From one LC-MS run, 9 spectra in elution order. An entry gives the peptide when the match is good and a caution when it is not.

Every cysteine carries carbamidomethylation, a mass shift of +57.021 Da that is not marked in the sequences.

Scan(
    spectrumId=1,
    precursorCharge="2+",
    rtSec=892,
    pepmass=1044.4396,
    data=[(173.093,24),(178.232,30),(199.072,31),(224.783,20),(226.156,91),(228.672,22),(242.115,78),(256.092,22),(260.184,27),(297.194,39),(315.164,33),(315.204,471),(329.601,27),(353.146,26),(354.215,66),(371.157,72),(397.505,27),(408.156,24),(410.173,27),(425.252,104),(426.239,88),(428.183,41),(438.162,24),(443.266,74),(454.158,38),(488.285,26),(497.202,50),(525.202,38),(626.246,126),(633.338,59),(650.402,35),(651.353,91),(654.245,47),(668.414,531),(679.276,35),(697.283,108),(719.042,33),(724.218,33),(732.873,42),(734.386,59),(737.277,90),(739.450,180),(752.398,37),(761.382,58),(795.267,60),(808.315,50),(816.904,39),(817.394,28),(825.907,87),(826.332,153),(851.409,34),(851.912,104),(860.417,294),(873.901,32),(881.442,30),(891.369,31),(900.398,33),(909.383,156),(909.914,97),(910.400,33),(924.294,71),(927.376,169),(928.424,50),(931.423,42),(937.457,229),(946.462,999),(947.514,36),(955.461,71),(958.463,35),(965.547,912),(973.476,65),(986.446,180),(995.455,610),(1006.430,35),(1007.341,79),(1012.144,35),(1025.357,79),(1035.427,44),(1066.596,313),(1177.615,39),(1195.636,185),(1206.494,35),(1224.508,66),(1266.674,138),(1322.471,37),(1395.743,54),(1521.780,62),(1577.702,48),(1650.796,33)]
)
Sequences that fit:
  TAS[+79.9663]EGS[+79.9663]EAETPEAPKQPAK	85%
  T[+79.9663]ASEGS[+79.9663]EAETPEAPKQPAK	15%
These differ only in where the modification sits.
Intensity explained: 50%
Protein's organism: Mus musculus
Order not fixed by the main ion series: T1-A2, S3-E7, P11-E12, P14-K15, P17-K19
Assignments, assuming the first:
m/z 315.204: y3+
m/z 443.266: y4+
m/z 668.414: y6+
m/z 739.450: y7+
m/z 965.547: y9+
m/z 1066.596: y10+
m/z 1195.636: y11+
m/z 1266.674: y12+
m/z 173.093: b2+
m/z 297.194: y3-H2O+
m/z 425.252: y4-H2O+
m/z 426.239: y4-NH3+
m/z 732.873: y14-H3PO4++
m/z 761.382: y15-H3PO4++
m/z 1650.796: y16-H3PO4+
m/z 825.907: y16-H3PO4++
m/z 242.115: b3-H3PO4+
m/z 371.157: b4-H3PO4+
m/z 428.183: b5-H3PO4+
m/z 724.218: b7-H3PO4+
m/z 795.267: b8-H3PO4+
m/z 924.294: b9-H3PO4+
m/z 1025.357: b10-H3PO4+
m/z 995.455: precursor-H3PO4++
m/z 1035.427: precursor-H2O++
m/z 226.156: int PK
m/z 354.215: int PKQ
m/z 651.353: int PEAPKQ

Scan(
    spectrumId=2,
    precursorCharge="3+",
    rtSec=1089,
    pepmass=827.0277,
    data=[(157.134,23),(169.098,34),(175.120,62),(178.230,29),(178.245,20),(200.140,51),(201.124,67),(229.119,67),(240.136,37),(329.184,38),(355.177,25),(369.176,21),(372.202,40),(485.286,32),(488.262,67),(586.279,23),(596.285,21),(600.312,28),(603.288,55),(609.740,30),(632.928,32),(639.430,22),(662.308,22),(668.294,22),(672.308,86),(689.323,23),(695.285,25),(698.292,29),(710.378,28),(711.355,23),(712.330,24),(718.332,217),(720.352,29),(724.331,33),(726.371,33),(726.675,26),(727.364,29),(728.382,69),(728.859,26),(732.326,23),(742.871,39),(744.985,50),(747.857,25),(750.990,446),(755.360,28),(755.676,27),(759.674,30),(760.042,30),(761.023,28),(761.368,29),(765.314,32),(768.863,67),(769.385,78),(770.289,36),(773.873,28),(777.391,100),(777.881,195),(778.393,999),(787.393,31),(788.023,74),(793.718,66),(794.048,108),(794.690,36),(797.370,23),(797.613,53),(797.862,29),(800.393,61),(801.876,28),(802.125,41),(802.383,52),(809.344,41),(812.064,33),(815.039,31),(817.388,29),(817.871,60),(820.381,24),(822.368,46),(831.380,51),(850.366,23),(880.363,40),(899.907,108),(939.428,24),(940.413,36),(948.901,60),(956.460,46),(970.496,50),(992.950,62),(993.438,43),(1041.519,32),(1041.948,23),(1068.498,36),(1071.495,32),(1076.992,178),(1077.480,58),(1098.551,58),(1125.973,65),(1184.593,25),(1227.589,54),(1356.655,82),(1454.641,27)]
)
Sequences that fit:
  VEPAWHDQDETSSVKS[+79.9663]DGAGGAR	98%
Intensity explained: 27%
Protein's organism: Mus musculus
Order not fixed by the main ion series: V1-E2, P3-A4, D7-S12, S13-K15, G18-A22
Assignments:
m/z 175.120: y1+
m/z 488.262: y6+
m/z 603.288: y7+
m/z 770.289: y8+
m/z 880.363: y17++
m/z 948.901: y18++
m/z 1041.948: y19++
m/z 1125.973: y21++
m/z 750.990: y21+++
m/z 229.119: b2+
m/z 720.352: b6+
m/z 698.292: b12++
m/z 672.308: y8-H3PO4+
m/z 800.393: y9-H3PO4+
m/z 773.873: y16-H3PO4++
m/z 831.380: y17-H3PO4++
m/z 899.907: y18-H3PO4++
m/z 992.950: y19-H3PO4++
m/z 1076.992: y21-H3PO4++
m/z 201.124: a2+

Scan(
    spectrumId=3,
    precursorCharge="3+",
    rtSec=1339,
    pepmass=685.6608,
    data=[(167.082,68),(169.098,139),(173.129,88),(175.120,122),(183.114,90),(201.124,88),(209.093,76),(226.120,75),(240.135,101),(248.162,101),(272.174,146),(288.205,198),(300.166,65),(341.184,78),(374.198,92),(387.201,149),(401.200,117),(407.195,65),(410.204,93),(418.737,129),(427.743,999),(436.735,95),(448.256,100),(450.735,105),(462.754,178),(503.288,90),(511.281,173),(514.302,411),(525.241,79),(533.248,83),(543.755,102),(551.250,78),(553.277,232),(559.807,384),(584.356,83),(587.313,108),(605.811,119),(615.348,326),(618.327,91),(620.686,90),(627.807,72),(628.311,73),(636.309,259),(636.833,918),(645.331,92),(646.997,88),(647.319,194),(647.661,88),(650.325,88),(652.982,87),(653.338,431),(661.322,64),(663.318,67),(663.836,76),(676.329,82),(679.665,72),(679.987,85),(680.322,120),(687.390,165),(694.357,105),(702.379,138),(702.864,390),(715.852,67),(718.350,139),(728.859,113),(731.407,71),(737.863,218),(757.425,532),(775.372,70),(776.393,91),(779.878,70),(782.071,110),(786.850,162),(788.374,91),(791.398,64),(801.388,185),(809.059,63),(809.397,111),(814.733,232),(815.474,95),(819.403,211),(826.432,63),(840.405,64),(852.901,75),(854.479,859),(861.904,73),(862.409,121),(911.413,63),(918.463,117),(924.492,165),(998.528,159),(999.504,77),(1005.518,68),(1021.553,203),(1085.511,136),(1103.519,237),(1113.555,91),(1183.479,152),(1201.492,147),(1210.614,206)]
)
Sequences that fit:
  GNKSPS[+79.9663]PPPDGSPAATPEIR	90%
  GNKS[+79.9663]PSPPPDGSPAATPEIR	10%
These differ only in where the modification sits.
Intensity explained: 46%
Protein's organism: Mus musculus
Order not fixed by the main ion series: G1-K3, P5-S6, G11-S12, P17-E18
Assignments, assuming the first:
m/z 175.120: y1+
m/z 288.205: y2+
m/z 514.302: y4+
m/z 615.348: y5+
m/z 757.425: y7+
m/z 854.479: y8+
m/z 427.743: y8++
m/z 998.528: y10+
m/z 1113.555: y11+
m/z 1210.614: y12+
m/z 605.811: y12++
m/z 702.864: y14++
m/z 300.166: b3+
m/z 387.201: b4+
m/z 1201.492: b12+
m/z 418.737: y8-H2O++
m/z 924.492: y9-NH3+
m/z 645.331: y13-H2O++
m/z 694.357: y14-NH3++
m/z 553.277: b6-H3PO4+
m/z 650.325: b7-H3PO4+
m/z 374.198: b8-H3PO4++
m/z 1103.519: b12-H3PO4+
m/z 1183.479: b12-H2O+
m/z 636.309: b14-H3PO4++
m/z 272.174: a3+
m/z 679.987: precursor-NH3+++
m/z 169.098: int PA
m/z 240.135: int PAA
m/z 341.184: int PAAT
m/z 407.195: int PPPD
m/z 551.250: int PPPDGS
m/z 680.322: precursor-NH3+++ iso1

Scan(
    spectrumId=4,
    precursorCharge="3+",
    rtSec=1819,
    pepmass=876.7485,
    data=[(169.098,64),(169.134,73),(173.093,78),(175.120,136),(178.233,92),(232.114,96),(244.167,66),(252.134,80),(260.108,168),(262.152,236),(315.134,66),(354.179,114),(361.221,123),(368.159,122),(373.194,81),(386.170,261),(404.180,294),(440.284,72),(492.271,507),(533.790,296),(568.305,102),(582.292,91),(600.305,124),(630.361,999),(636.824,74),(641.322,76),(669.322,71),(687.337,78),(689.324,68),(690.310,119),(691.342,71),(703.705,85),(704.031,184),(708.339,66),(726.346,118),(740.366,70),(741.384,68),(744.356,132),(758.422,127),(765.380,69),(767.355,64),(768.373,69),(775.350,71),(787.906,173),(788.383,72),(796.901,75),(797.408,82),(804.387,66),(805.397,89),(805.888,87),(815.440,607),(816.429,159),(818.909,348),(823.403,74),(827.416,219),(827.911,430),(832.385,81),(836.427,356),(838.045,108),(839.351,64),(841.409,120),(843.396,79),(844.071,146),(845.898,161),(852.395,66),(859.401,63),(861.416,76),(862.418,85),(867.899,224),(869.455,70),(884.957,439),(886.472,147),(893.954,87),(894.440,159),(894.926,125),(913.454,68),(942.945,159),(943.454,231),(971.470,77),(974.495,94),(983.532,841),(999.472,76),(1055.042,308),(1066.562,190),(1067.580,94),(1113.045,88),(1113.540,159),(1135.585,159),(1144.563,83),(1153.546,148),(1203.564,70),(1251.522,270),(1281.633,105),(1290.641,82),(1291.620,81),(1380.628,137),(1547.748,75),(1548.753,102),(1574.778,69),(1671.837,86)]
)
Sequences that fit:
  SSGATPVSGPPPPSASST[+79.9663]PAGQPTAVSR	70%
  SSGATPVSGPPPPSAS[+79.9663]STPAGQPTAVSR	10%
  SSGATPVSGPPPPSASS[+79.9663]TPAGQPTAVSR	5%
These differ only in where the modification sits.
Protein's organism: Mus musculus
Assignments, assuming the first:
m/z 175.120: y1+
m/z 262.152: y2+
m/z 361.221: y3+
m/z 630.361: y6+
m/z 758.422: y7+
m/z 815.440: y8+
m/z 886.472: y9+
m/z 983.532: y10+
m/z 492.271: y10++
m/z 845.898: y17++
m/z 942.945: y19++
m/z 971.470: y20++
m/z 1113.045: y23++
m/z 404.180: b5+
m/z 600.305: b7+
m/z 687.337: b8+
m/z 744.356: b9+
m/z 841.409: b10+
m/z 1290.641: b15+
m/z 869.455: y9-NH3+
m/z 1066.562: y11-H3PO4+
m/z 533.790: y11-H3PO4++
m/z 796.901: y17-H3PO4++
m/z 893.954: y19-H3PO4++
m/z 386.170: b5-H2O+
m/z 582.292: b7-H2O+
m/z 669.322: b8-H2O+
m/z 726.346: b9-H2O+
m/z 823.403: b10-H2O+
m/z 1547.748: b18-H3PO4+
m/z 169.098: int PA
m/z 173.093: int AT
m/z 252.134: int GPP
m/z 354.179: int PAGQ
m/z 797.408: y17-H3PO4++ iso1
m/z 943.454: y19++ iso1
m/z 1113.540: y23++ iso1
m/z 1548.753: b18-H3PO4+ iso1

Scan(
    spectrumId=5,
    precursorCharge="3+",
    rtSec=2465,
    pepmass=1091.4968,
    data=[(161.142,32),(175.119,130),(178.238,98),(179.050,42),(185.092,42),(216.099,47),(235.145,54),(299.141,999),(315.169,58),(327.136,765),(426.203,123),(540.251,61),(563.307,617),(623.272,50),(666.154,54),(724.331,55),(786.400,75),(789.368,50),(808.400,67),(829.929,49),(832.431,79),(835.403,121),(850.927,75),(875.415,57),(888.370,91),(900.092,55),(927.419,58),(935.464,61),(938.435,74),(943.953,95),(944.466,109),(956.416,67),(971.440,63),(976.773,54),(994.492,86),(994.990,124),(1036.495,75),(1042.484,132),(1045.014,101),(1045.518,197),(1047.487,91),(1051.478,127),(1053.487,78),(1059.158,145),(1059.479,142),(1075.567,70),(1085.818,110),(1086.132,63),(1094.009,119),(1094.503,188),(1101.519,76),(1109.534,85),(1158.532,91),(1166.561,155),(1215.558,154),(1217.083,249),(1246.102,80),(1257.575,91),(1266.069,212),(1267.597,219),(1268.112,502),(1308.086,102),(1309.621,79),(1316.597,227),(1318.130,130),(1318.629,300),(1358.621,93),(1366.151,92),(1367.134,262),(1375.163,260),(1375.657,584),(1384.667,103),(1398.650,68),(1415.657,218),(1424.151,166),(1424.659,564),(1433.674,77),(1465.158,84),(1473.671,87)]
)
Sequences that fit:
  YYVNTTTNETTWERPSSS[+79.9663]PGISASPGPHR	40%
  YYVNTTTNETTWERPSSSPGISAS[+79.9663]PGPHR	30%
  YYVNTTTNETTWERPSS[+79.9663]SPGISASPGPHR	15%
  YYVNTTTNETTWERPS[+79.9663]SSPGISASPGPHR	10%
These differ only in where the modification sits.
Protein's organism: Mus musculus
Assignments, assuming the first:
m/z 175.119: y1+
m/z 563.307: y5+
m/z 808.400: y8+
m/z 1075.567: y11+
m/z 835.403: y16++
m/z 1094.009: y20++
m/z 1158.532: y21++
m/z 1215.558: y22++
m/z 1266.069: y23++
m/z 1316.597: y24++
m/z 1367.134: y25++
m/z 1424.151: y26++
m/z 1473.671: y27++
m/z 327.136: b2+
m/z 426.203: b3+
m/z 540.251: b4+
m/z 1318.629: y14-H3PO4+
m/z 786.400: y16-H3PO4++
m/z 850.927: y17-H3PO4++
m/z 943.953: y18-H3PO4++
m/z 994.492: y19-H3PO4++
m/z 1045.014: y20-H3PO4++
m/z 1109.534: y21-H3PO4++
m/z 1166.561: y22-H3PO4++
m/z 1217.083: y23-H3PO4++
m/z 1257.575: y23-NH3++
m/z 1267.597: y24-H3PO4++
m/z 1308.086: y24-NH3++
m/z 1318.130: y25-H3PO4++
m/z 1358.621: y25-NH3++
m/z 1375.163: y26-H3PO4++
m/z 1424.659: y27-H3PO4++
m/z 1465.158: y27-NH3++
m/z 623.272: b5-H2O+
m/z 724.331: b6-H2O+
m/z 299.141: a2+
m/z 1085.818: precursor-NH3+++
m/z 185.092: int PS
m/z 216.099: int NT
m/z 315.169: int VNT
m/z 994.990: y19-H3PO4++ iso1
m/z 1045.518: y20-H3PO4++ iso1
m/z 1094.503: y20++ iso1
m/z 1375.657: y26-H3PO4++ iso1

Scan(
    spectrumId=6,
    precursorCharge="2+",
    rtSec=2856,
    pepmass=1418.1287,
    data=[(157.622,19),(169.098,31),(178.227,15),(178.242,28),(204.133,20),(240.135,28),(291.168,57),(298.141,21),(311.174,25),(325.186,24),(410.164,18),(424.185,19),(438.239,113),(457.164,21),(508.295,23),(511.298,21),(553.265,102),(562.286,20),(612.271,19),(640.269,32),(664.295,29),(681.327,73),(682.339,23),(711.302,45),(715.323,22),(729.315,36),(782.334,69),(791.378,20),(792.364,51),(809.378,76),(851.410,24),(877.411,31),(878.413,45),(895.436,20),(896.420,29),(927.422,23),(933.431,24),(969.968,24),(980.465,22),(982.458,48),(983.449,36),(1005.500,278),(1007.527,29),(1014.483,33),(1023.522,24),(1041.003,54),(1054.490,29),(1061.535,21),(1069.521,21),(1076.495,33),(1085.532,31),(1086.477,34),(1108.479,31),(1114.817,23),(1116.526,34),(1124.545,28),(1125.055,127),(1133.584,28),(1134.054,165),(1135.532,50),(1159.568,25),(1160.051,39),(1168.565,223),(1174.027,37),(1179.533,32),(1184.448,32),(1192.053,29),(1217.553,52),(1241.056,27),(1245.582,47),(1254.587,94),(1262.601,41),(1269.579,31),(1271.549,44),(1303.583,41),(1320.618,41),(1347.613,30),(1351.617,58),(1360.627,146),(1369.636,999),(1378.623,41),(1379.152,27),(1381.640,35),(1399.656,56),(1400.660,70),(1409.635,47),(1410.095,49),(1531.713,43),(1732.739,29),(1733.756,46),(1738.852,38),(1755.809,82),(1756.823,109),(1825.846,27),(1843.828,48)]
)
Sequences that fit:
  TEGDSPAAALS[+79.9663]PQMHQEPVQQDFSGK	85%
Intensity explained: 33%
Protein's organism: Mus musculus
Order not fixed by the main ion series: T1-A8, A9-S11, P12-M14, Q16-E17, P18-V19, G25-K26
Assignments:
m/z 204.133: y2+
m/z 291.168: y3+
m/z 438.239: y4+
m/z 553.265: y5+
m/z 681.327: y6+
m/z 809.378: y7+
m/z 1005.500: y9+
m/z 1262.601: y11+
m/z 1399.656: y12+
m/z 1755.809: y15+
m/z 878.413: y15++
m/z 729.315: b8+
m/z 664.295: y6-NH3+
m/z 791.378: y7-H2O+
m/z 792.364: y7-NH3+
m/z 1116.526: y10-H2O+
m/z 1245.582: y11-NH3+
m/z 1381.640: y12-H2O+
m/z 1124.545: y21-H3PO4++
m/z 640.269: b7-H2O+
m/z 711.302: b8-H2O+
m/z 782.334: b9-H2O+
m/z 982.458: b11-H3PO4+
m/z 1732.739: b17-H3PO4+
m/z 240.135: int PAA
m/z 311.174: int PAAA
m/z 325.186: int PVQ
m/z 1400.660: y12+ iso1
m/z 1733.756: b17-H3PO4+ iso1
m/z 1756.823: y15+ iso1

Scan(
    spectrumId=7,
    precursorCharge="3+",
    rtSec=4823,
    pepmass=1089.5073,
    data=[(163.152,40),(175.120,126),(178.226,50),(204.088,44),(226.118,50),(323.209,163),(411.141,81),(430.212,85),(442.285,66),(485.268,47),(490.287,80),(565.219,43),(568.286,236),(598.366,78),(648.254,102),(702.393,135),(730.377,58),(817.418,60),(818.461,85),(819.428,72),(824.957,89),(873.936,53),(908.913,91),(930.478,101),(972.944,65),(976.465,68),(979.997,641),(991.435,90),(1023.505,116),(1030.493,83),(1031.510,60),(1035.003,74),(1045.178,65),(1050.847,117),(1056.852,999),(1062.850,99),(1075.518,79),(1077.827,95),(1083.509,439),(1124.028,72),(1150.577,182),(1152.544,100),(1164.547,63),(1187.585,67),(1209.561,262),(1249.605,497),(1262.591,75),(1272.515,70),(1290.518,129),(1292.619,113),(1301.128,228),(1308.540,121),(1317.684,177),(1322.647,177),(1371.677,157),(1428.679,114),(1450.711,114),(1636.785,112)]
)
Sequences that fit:
  SRS[+79.9663]PGTPAGEGSGSPPKWQIGEQEFEALMR	75%
  S[+79.9663]RSPGTPAGEGSGSPPKWQIGEQEFEALMR	15%
These differ only in where the modification sits.
Protein's organism: Mus musculus
Assignments, assuming the first:
m/z 175.120: y1+
m/z 490.287: y4+
m/z 1023.505: y8+
m/z 1152.544: y9+
m/z 1209.561: y10+
m/z 1322.647: y11+
m/z 1450.711: y12+
m/z 1636.785: y13+
m/z 979.997: y16++
m/z 1124.028: y20++
m/z 1301.128: y24++
m/z 1428.679: y27++
m/z 411.141: b3+
m/z 565.219: b5+
m/z 1308.540: b14+
m/z 908.913: b18++
m/z 972.944: b19++
m/z 873.936: y14-H2O++
m/z 1292.619: y24-NH3++
m/z 568.286: b6-H3PO4+
m/z 648.254: b6-H2O+
m/z 1290.518: b14-H2O+
m/z 1056.852: precursor-H3PO4+++
m/z 1083.509: precursor-H2O+++
m/z 226.118: int PAG
m/z 323.209: int PPK

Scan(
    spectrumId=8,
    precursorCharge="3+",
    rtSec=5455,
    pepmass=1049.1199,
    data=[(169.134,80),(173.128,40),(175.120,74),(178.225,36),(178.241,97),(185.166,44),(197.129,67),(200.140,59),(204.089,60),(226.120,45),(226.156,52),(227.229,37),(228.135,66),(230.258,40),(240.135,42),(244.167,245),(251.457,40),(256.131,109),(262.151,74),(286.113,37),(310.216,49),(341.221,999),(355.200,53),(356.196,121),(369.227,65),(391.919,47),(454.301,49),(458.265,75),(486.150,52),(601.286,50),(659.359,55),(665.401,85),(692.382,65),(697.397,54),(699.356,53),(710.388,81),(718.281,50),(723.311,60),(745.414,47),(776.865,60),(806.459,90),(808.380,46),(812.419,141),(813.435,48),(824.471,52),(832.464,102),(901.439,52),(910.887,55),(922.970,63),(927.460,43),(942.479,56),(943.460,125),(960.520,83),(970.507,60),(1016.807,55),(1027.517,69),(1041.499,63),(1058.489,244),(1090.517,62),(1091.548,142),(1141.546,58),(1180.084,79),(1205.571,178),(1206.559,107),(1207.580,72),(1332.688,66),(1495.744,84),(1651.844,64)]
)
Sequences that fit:
  SAPVLNQIFEEGES[+79.9663]DDEFDMDENLPPK	90%
Intensity explained: 46%
Protein's organism: Mus musculus
Order not fixed by the main ion series: S1-P3, L5-Q7, I8-F18, E22-N23, P26-K27
Assignments:
m/z 244.167: y2+
m/z 341.221: y3+
m/z 454.301: y4+
m/z 697.397: y6+
m/z 812.419: y7+
m/z 943.460: y8+
m/z 1058.489: y9+
m/z 256.131: b3+
m/z 355.200: b4+
m/z 710.388: b7+
m/z 226.156: y2-H2O+
m/z 692.382: b7-H2O+
m/z 228.135: a3+
m/z 169.134: int PV-CO
m/z 197.129: int PV
m/z 310.216: int PVL
m/z 356.196: int LNQ
m/z 665.401: int PVLNQI

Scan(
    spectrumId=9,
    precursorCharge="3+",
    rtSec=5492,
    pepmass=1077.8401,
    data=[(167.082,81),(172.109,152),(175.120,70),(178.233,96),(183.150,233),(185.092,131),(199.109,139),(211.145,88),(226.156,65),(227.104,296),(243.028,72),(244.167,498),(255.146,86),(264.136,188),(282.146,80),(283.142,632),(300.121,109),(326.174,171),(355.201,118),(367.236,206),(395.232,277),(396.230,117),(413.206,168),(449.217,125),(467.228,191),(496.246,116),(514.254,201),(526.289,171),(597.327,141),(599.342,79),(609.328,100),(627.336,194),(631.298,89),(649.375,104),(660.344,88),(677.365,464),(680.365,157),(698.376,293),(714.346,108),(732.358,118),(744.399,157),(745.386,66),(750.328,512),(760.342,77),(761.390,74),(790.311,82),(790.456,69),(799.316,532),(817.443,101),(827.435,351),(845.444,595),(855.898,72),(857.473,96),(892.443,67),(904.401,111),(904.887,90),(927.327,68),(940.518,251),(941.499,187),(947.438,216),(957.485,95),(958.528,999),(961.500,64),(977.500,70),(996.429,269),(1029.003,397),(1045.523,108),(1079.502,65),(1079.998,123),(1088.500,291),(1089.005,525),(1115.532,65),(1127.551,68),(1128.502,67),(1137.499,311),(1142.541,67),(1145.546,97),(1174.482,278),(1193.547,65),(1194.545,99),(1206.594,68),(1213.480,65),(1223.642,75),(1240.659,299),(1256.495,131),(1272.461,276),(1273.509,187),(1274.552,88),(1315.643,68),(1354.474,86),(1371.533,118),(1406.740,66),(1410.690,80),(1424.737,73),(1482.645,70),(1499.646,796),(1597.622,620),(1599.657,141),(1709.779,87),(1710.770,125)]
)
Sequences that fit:
  TPDSLIAFIPGQPSPIPEVSEES[+79.9663]EEEEPK	85%
  TPDSLIAFIPGQPSPIPEVS[+79.9663]EESEEEEPK	15%
These differ only in where the modification sits.
Intensity explained: 71%
Protein's organism: Mus musculus
Order not fixed by the main ion series: T1-P2, D3-L5, P10-Q12, P13-S14, P15-I16, P17-E18, S20-S23, P28-K29
Assignments, assuming the first:
m/z 244.167: y2+
m/z 631.298: y5+
m/z 760.342: y6+
m/z 1272.461: y10+
m/z 1371.533: y11+
m/z 1597.622: y13+
m/z 799.316: y13++
m/z 996.429: y17++
m/z 1137.499: y20++
m/z 199.109: b2+
m/z 514.254: b5+
m/z 627.336: b6+
m/z 698.376: b7+
m/z 845.444: b8+
m/z 958.528: b9+
m/z 1240.659: b12+
m/z 1424.737: b14+
m/z 226.156: y2-H2O+
m/z 355.201: y3-H2O+
m/z 1174.482: y10-H3PO4+
m/z 1499.646: y13-H3PO4+
m/z 750.328: y13-H3PO4++
m/z 790.311: y13-H2O++
m/z 1709.779: y15-H3PO4+
m/z 947.438: y17-H3PO4++
m/z 1088.500: y20-H3PO4++
m/z 1410.690: y26-H3PO4++
m/z 496.246: b5-H2O+
m/z 609.328: b6-H2O+
m/z 680.365: b7-H2O+
m/z 827.435: b8-H2O+
m/z 940.518: b9-H2O+
m/z 1223.642: b12-NH3+
m/z 1406.740: b14-H2O+
m/z 599.342: a6+
m/z 167.082: int PS-H2O
m/z 183.150: int IP-CO
m/z 185.092: int PS
m/z 211.145: int IP
m/z 227.104: int PE
m/z 264.136: int PSP-H2O
m/z 282.146: int PSP
m/z 283.142: int PGQ
m/z 300.121: int PDS
m/z 326.174: int PEV
m/z 395.232: int PSPI
m/z 413.206: int PDSL
m/z 467.228: int PGQPS
m/z 526.289: int PDSLI
m/z 597.327: int PDSLIA
m/z 1089.005: y20-H3PO4++ iso1
m/z 1710.770: y15-H3PO4+ iso1

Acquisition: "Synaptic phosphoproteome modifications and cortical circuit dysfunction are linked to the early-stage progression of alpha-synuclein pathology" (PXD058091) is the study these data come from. The sample comes from Mus musculus. Cortex homogenized in ammonium bicarbonate with inhibitors, acetone precipitated, reduced/alkylated (iodoethanol), barocycler trypsin digestion, C18 desalting, PolyMAC phosphopeptide enrichment; nanoLC C18 160-min gradient, Orbitrap Fusion Lumos DDA HCD. Recorded for this sample: strain: C57; material: sensorimotor cortex homogenate; treatment: alpha-synuclein preformed fibrils; time: 3 months post-injection; extract: phosphopeptide enrichment (PolyMAC). Digestion of the proteins employed trypsin. Which instrument and fragmentation? Orbitrap Fusion Lumos and HCD.